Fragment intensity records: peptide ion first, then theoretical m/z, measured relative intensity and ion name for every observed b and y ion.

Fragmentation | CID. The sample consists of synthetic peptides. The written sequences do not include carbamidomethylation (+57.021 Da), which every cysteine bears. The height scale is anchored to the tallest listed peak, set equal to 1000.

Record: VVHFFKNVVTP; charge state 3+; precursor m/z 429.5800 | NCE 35
(199.144,13) = b2
(217.118,79) = y2
(242.139,5) = b4²⁺
(316.187,8) = y3
(329.200,4) = y6²⁺
(336.203,12) = b3
(379.721,6) = b6²⁺
(415.255,27) = y4
(476.269,1) = y8²⁺
(483.271,4) = b4
(486.277,28) = b8²⁺
(529.298,1) = y5
(535.811,368) = b9²⁺
(544.798,6) = y9²⁺
(586.335,1000) = b10²⁺
(594.332,2) = y10²⁺
(630.340,17) = b5
(657.393,2) = y6
(758.435,2) = b6
(872.478,1) = b7
(971.546,1) = b8

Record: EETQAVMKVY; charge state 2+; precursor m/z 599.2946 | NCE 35
(182.081,269) = y1
(259.092,44) = b2
(281.150,410) = y2
(320.180,1) = y5²⁺
(360.140,28) = b3
(409.245,722) = y3
(419.728,19) = y7²⁺
(459.223,302) = b8²⁺
(470.252,244) = y8²⁺
(488.199,55) = b4
(508.758,687) = b9²⁺
(540.285,1000) = y4
(559.236,190) = b5
(639.353,421) = y5
(658.304,333) = b6
(710.391,294) = y6
(789.345,400) = b7
(838.449,54) = y7
(917.440,514) = b8
(939.497,132) = y8
(1016.508,673) = b9
(1068.539,4) = y9

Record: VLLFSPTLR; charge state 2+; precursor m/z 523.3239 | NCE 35
(175.119,5) = y1
(213.160,381) = b2
(288.203,2) = y2
(326.244,241) = b3
(389.251,2) = y3
(417.248,244) = y7²⁺
(473.312,220) = b4
(473.790,220) = y8²⁺
(486.303,188) = y4
(560.344,70) = b5
(573.336,457) = y5
(657.397,2) = b6
(720.404,729) = y6
(758.445,2) = b7
(833.488,1000) = y7
(871.529,10) = b8
(946.572,19) = y8

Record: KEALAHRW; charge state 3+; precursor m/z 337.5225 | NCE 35
(165.095,1) = b3²⁺
(181.103,1) = y2²⁺
(205.097,28) = y1
(221.637,1) = b4²⁺
(249.632,297) = y3²⁺
(257.155,3) = b5²⁺
(258.145,7) = b2
(285.151,84) = y4²⁺
(329.182,23) = b3
(341.693,53) = y5²⁺
(361.198,150) = y2
(377.211,303) = y6²⁺
(441.733,1000) = y7²⁺
(442.266,1000) = b4
(498.257,209) = y3
(513.303,31) = b5
(569.294,83) = y4
(650.362,1) = b6
(682.378,13) = y5
(753.415,1) = y6

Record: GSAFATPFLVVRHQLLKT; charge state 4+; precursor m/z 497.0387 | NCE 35
(145.061,13) = b2
(181.126,1) = y3²⁺
(216.098,25) = b3
(247.154,3) = y6³⁺
(248.160,4) = y2
(299.187,15) = y7³⁺
(301.697,8) = y5²⁺
(332.210,7) = y8³⁺
(361.245,6) = y3
(363.166,60) = b4
(365.233,36) = y9³⁺
(370.227,4) = y6²⁺
(402.928,64) = y10³⁺
(434.203,35) = b5
(448.277,15) = y7²⁺
(451.950,7) = y11³⁺
(474.329,16) = y4
(497.811,4) = y8²⁺
(504.609,1) = b14³⁺
(535.251,4) = b6
(542.303,1000) = b15³⁺
(547.346,121) = y9²⁺
(579.998,2) = b16³⁺
(602.387,13) = y5
(603.888,145) = y10²⁺
(622.696,25) = b17³⁺
(632.304,6) = b7
(643.375,1) = y17³⁺
(677.422,26) = y11²⁺
(692.380,2) = b13²⁺
(725.948,153) = y12²⁺
(739.446,3) = y6
(776.472,80) = y13²⁺
(779.372,4) = b8
(811.991,166) = y14²⁺
(812.952,49) = b15²⁺
(885.525,1) = y15²⁺
(892.456,2) = b9
(895.547,1) = y7
(921.043,1) = y16²⁺
(991.525,1) = b10
(994.616,1) = y8

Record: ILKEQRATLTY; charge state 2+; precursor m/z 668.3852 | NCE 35
(227.175,39) = b2
(283.129,104) = y2
(355.270,23) = b3
(396.213,20) = y3
(420.259,32) = b7²⁺
(426.732,3) = y7²⁺
(470.782,53) = b8²⁺
(484.313,92) = b4
(497.261,23) = y4
(527.324,225) = b9²⁺
(555.301,914) = y9²⁺
(577.848,1000) = b10²⁺
(611.843,189) = y10²⁺
(612.372,189) = b5
(724.399,55) = y6
(768.473,60) = b6
(839.510,86) = b7
(852.457,174) = y7
(940.557,123) = b8
(981.500,281) = y8
(1053.641,166) = b9
(1109.595,146) = y9
(1154.689,223) = b10
(1222.679,6) = y10